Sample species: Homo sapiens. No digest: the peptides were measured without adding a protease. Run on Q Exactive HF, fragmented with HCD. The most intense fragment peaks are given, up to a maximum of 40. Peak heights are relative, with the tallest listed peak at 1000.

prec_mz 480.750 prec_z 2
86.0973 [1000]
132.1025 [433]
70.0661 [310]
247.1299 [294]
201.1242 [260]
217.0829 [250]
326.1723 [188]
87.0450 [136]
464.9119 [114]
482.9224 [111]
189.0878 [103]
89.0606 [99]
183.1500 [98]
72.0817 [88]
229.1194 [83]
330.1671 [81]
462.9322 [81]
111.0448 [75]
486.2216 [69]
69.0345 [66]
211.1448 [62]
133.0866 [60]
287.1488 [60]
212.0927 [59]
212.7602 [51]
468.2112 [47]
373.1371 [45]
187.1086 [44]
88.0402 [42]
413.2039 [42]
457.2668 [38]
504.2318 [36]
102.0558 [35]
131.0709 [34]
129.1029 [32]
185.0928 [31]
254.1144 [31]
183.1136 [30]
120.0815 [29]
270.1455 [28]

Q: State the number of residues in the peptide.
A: 9 residues in total.

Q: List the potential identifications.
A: SEISSPIDI
Chance of being right: 99%

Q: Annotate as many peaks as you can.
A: [(70.0661, "P immonium"), (86.0973, "L/I immonium"), (88.0402, "D immonium"), (102.0558, "E immonium"), (132.1025, "y1"), (183.1136, "int(IS-H2O)"), (183.1500, "int(PI-CO)"), (185.0928, "int(SP)"), (189.0878, "a2"), (201.1242, "int(IS)"), (211.1448, "int(PI)"), (217.0829, "b2"), (229.1194, "y2-H2O"), (247.1299, "y2"), (326.1723, "int(PID)"), (330.1671, "b3"), (413.2039, "int(SPID)"), (457.2668, "y4"), (486.2216, "b5-H2O"), (504.2318, "b5")]

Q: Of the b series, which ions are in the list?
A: b2, b3 and b5.

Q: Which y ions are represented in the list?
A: y1, y2 and y4.